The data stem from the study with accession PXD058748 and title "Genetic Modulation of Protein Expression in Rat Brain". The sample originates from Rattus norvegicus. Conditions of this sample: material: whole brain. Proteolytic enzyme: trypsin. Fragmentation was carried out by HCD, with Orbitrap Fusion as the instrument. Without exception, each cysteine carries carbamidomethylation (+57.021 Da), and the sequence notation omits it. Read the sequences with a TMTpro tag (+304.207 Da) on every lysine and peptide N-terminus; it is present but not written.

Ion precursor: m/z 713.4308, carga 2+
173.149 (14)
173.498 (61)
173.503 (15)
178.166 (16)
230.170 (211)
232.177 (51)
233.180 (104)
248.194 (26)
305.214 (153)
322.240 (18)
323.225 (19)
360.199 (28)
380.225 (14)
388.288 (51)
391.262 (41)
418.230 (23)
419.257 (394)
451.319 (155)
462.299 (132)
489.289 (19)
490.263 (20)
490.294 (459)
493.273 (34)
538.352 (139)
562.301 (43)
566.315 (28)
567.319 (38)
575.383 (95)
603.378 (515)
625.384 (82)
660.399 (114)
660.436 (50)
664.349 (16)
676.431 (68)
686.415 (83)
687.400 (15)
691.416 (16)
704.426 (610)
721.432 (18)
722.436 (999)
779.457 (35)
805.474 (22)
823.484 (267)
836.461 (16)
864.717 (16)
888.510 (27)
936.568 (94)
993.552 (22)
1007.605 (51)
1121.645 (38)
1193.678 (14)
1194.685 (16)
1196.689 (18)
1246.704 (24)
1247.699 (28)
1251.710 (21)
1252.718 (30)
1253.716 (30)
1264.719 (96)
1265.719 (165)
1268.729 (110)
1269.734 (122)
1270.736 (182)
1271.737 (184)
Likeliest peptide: NALTPSSK
ID confidence: confident
Elemental formula: C50[13C]14H110N12[15N]4O19
Precursor mass error: -1.0 ppm
Explained intensity: 67%
Bond coverage: 7 of 7
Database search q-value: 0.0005
Organism: Rattus norvegicus
Ions assigned: 451.319: y1, 538.352: y2, 625.384: y3, 722.436: y4, 823.484: y5, 936.568: y6, 1007.605: y7, 419.257: b1, 490.294: b2, 603.378: b3, 704.426: b4, 888.510: b6, 805.474: y5-H2O, 686.415: b4-H2O, 687.400: b4-NH3, 391.262: a1, 462.299: a2, 575.383: a3, 676.431: a4, 305.214: intact tag